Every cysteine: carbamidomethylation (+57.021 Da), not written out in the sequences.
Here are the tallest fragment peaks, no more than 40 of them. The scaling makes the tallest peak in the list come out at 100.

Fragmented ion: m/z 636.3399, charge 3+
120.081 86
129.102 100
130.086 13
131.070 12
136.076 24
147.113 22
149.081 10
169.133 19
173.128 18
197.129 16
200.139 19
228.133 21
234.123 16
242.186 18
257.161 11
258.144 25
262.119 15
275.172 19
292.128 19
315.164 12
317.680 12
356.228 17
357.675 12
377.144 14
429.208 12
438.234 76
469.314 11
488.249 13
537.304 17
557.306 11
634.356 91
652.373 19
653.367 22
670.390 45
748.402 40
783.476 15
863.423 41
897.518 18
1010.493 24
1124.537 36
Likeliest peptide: LKNINSINFDNPVYQK
Confidence in the match: very high
Calculated mass: 1905.9949 Da | Error: +1.6 ppm | Bond coverage: 13 of 15 | Taxon: Homo sapiens | Residues the ladder does not order: L1-K2, N5-S6
Assignments: 120.08 is F immonium; 129.10 is y(1)-H2O; 130.09 is y(1)-NH3; 136.08 is Y immonium; 147.11 is y(1); 169.13 is internal-PV-CO; 197.13 is internal-PV; 200.14 is internal-NI-CO; 228.13 is internal-NI; 234.12 is internal-NF-CO; 242.19 is b(2); 257.16 is y(2)-H2O; 258.14 is y(2)-NH3; 262.12 is internal-NF; 275.17 is y(2); 292.13 is internal-YQ; 315.16 is internal-INS; 317.68 is y(5)++; 356.23 is b(3); 377.14 is internal-NFD; 429.21 is internal-NINS; 438.23 is y(3); 469.31 is b(4); 488.25 is internal-PVYQ; 537.30 is y(4); 634.36 is y(5); 652.37 is b(6)-H2O; 653.37 is b(6)-NH3; 670.39 is b(6); 748.40 is y(6); 783.48 is b(7); 863.42 is y(7); 897.52 is b(8); 1010.49 is y(8); 1124.54 is y(9)

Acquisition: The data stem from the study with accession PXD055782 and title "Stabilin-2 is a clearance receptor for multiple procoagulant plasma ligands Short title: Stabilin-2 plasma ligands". Species sampled: Homo sapiens. Sample details: material: cultured cells incubated with human plasma; treatment: human plasma and biotin (TurboID proximity labeling); extract: streptavidin pull-down of biotinylated proteins. Cleaved with trypsin. The instrument in this experiment was Q Exactive; ions were fragmented by HCD.